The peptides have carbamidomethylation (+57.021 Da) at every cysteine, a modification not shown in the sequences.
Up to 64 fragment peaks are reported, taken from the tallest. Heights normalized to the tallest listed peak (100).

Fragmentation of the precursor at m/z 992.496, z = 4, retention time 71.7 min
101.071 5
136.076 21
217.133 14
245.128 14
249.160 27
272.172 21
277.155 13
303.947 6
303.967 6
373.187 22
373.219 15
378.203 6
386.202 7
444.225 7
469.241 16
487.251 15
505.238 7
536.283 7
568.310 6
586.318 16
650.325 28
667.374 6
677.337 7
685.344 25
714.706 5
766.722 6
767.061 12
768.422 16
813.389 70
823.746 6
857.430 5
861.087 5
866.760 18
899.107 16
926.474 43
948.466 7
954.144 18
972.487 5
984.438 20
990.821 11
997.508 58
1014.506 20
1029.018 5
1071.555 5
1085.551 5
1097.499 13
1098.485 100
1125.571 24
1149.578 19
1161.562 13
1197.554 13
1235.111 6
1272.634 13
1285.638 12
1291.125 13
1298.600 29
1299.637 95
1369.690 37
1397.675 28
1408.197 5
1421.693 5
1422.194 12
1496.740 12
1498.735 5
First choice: IYTLSSNKPQRPGFSHENIQGGGEPFQALYNYTPR, high
Mods: none | Chemical formula: C178H264N50O54 | Monoisotopic mass: 3965.9449 Da | Matched intensity: 64% | Bonds covered: 16 of 34 | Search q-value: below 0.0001 | Source protein: Sorbin and SH3 domain-containing protein 2 (Sorbs2, Q3UTJ2) | Protein positions: 1101-1135 | Order not shown by the fragments: I1-Y2, L4-N18, P34-R35
Identified fragments:
1299.637 → b24 2+
813.389 → y6
997.508 → y8
926.474 → y7
1369.690 → y11
650.325 → y5
249.160 → a2
685.344 → y11 2+
1125.571 → y9
373.187 → internal PFQ
136.076 → Imm-Y
272.172 → y2
1014.506 → b28 3+
1149.578 → b20 2+
866.760 → b24 3+
899.107 → b25 3+
373.219 → y3
217.133 → internal PF-CO
245.128 → internal PF
1291.125 → b24-NH3 2+
277.155 → b2
1272.634 → y10
1422.194 → b26 2+ isotope
767.061 → b20 3+ isotope
990.821 → b27 3+
444.225 → internal PFQA
536.283 → y4
378.203 → b3
823.746 → b23 3+
766.722 → b20 3+
1235.111 → b23 2+
1498.735 → y12
1421.693 → b26 2+
1085.551 → b19 2+
101.071 → Imm-Q
1029.018 → b18 2+

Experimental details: Sample from Mus musculus. The sample: strain: mHippoE-2; material: hippocampal cell line lysate; extract: RNA pulldown, streptavidin-agarose, biotin elution. Digestion enzyme: trypsin. Acquired on Q Exactive HF.